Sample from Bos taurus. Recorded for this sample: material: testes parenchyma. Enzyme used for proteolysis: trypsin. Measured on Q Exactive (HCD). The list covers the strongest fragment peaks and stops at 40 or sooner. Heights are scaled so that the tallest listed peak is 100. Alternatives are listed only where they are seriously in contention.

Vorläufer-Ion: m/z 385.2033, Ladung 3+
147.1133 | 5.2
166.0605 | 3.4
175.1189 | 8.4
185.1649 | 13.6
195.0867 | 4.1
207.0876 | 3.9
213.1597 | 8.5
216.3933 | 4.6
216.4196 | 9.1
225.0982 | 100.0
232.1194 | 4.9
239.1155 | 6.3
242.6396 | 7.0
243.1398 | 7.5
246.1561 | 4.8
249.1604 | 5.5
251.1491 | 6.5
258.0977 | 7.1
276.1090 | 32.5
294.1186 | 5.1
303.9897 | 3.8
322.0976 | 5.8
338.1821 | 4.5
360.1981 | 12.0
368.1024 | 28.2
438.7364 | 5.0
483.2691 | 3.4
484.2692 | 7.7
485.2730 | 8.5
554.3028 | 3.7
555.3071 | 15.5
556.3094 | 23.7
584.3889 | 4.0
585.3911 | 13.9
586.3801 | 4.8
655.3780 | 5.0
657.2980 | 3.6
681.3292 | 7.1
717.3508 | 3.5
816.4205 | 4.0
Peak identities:
* 175.1189 = y1+
* 246.1561 = y2+
* 360.1981 = y3+
* 717.3508 = y6+
* 816.4205 = y7+
* 338.1821 = b3+
Candidate sequences: {"VTHVEDLNAR": "90%"}
Elemental formula: C48H80N16O17 | Theoretical neutral mass: 1152.5887 Da | Precursor error: -0.6 ppm | Share of listed intensity explained: 9% | Bonds covered: 5 of 9 | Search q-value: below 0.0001 | Source protein: TNFAIP3-interacting protein 2 (TNIP2, A6QPQ6) | Protein positions: 231-240 | Taxon: Bos taurus | Measured neutral mass: 1152.588 Da